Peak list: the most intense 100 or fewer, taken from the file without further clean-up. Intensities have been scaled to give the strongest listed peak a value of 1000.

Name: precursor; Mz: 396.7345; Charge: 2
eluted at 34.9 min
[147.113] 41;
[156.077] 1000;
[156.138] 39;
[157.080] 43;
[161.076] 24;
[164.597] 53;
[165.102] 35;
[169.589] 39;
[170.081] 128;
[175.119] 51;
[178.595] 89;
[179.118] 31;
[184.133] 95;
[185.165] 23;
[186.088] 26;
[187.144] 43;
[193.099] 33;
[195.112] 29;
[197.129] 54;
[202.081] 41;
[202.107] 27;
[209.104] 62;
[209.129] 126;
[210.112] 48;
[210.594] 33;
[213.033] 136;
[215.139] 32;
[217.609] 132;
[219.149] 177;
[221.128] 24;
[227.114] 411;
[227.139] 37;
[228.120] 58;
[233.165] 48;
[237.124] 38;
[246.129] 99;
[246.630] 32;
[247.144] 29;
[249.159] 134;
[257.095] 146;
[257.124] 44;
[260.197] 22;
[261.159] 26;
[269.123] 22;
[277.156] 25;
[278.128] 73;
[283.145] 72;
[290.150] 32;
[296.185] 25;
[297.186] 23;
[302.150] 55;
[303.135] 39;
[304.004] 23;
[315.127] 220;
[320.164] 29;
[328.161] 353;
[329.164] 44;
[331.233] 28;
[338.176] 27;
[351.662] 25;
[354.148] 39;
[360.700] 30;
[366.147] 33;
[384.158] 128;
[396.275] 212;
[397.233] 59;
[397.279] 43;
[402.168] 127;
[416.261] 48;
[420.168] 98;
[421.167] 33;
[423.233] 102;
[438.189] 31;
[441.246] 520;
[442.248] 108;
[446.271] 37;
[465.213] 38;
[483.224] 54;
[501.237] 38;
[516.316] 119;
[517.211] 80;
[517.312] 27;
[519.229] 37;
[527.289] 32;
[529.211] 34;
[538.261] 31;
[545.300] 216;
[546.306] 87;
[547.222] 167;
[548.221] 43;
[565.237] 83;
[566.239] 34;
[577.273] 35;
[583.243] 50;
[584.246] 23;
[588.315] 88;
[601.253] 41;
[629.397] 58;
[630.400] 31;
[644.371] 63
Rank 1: YLNAALK [90%]
Mass error: +0.4 ppm
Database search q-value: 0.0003
Protein match: BAR/IMD domain-containing adapter protein 2 isoform X1 (baiap2b, A0AC58GYK7)
Taxon: Danio rerio
Stretches of unproven order: N3-A4
Assignments:
249.159: a2
516.316: y5
629.397: y6
147.113: y1
630.400: y6 isotope
331.233: y3
277.156: b2
260.197: y2

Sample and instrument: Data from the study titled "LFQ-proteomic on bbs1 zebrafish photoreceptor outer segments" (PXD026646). Organism(s): Danio rerio. Conditions of this sample: material: photoreceptor outer segments (retina); genotype: bbs1 knockout; time: adult, 5 months; extract: sucrose gradient enriched outer segments. Digestion protease: trypsin. Fragmentation was carried out by HCD, with Q Exactive HF as the instrument.